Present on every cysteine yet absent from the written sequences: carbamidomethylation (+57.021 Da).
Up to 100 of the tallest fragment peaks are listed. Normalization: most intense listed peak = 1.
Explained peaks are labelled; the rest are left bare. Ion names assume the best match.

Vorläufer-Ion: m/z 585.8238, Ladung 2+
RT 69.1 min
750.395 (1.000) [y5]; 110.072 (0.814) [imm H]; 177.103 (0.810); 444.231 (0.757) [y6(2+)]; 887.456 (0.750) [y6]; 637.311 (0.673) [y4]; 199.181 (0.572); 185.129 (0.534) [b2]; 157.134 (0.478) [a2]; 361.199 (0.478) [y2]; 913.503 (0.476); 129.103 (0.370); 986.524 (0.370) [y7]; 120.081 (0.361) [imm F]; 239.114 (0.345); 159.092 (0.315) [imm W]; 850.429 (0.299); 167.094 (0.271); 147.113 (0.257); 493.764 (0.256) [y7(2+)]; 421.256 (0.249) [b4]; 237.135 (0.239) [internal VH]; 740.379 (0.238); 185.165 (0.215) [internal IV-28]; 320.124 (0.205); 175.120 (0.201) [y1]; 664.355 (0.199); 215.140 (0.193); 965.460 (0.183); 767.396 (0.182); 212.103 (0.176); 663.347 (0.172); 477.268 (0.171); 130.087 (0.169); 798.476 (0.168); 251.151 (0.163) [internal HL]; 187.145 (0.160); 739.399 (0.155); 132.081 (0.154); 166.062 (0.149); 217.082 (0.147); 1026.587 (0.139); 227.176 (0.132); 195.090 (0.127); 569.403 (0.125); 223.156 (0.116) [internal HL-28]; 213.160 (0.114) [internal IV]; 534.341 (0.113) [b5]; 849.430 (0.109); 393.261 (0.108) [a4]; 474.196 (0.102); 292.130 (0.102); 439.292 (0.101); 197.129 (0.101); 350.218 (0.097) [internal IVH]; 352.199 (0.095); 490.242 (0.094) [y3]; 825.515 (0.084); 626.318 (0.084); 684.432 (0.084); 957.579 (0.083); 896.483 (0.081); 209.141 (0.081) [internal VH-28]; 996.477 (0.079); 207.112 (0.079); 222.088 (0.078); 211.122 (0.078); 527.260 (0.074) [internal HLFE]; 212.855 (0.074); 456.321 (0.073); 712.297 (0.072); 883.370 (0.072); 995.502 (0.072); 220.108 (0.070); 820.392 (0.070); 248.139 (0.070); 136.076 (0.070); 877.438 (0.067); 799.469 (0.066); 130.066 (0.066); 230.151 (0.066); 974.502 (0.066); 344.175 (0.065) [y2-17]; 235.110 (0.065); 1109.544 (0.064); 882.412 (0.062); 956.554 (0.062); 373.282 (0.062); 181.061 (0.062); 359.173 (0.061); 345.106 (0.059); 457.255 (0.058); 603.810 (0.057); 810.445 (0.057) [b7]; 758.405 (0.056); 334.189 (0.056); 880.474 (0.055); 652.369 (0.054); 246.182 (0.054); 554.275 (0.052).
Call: AIVHLFEWR, 0.99
Modified residues: none | Elemental formula: C57H83N15O12 | Calculated mass: 1169.6346 Da | Error: -1.3 ppm | Explained intensity: 47% | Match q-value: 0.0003 | Protein's organism: Danio rerio | Termini: one end was not made by the enzyme

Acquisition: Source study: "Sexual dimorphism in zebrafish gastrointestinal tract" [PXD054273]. Species of origin: Danio rerio. Conditions of this sample: material: gastrointestinal tract. The proteins had been digested by trypsin. These are HCD spectra acquired on Q Exactive HF.